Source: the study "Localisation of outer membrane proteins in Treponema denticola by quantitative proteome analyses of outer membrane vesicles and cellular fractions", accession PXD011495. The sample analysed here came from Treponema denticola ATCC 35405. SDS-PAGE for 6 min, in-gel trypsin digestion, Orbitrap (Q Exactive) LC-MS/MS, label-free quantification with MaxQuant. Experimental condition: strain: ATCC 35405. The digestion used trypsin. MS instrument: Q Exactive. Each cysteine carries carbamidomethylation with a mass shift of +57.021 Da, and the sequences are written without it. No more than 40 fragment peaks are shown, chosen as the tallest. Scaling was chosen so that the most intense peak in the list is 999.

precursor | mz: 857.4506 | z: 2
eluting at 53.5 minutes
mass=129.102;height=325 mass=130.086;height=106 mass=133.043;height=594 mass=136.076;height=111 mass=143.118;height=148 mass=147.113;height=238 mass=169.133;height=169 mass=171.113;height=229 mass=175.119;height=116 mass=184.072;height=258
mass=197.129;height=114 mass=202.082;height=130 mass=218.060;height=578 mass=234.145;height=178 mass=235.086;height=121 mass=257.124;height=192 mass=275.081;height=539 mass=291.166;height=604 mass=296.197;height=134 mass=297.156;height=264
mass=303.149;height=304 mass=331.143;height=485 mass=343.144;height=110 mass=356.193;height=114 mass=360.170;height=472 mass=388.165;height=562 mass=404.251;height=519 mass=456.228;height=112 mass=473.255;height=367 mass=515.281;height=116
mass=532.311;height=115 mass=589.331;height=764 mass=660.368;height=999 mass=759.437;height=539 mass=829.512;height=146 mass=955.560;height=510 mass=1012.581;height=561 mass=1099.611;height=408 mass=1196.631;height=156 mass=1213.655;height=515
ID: IGCGINSGPVVAGQIGSK
Confidence: 0.99
Lower-ranked matches: none found
Elemental formula: C72H124N22O24S
Precursor error: -0.8 ppm
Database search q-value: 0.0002
Protein match: Adenylate cyclase, putative (TDE_1986, Q73L79)
Species: Treponema denticola
Neutral mass: 1712.887 Da
Residues whose order the peaks leave open: I1-G2, P9-V10
Peak labels: y1-H2O at 129.10; y1-NH3 at 130.09; immonium C(cam) at 133.04; a2 at 143.12; y1 at 147.11; int PV-CO at 169.13; b2 at 171.11; int NS-H2O at 184.07; int PV at 197.13; int NS at 202.08; int GC at 218.06; y2 at 234.15; int AGQ at 257.12; int GCG at 275.08; y3 at 291.17; int PVV at 296.20; a3 at 303.15; b3 at 331.14; int VAGQ at 356.19; a4 at 360.17; b4 at 388.17; y4 at 404.25; y5-NH3 at 515.28; y5 at 532.31; y6 at 589.33; y7 at 660.37; y8 at 759.44; y10 at 955.56; y11 at 1012.58; y12 at 1099.61; y13-NH3 at 1196.63; y13 at 1213.66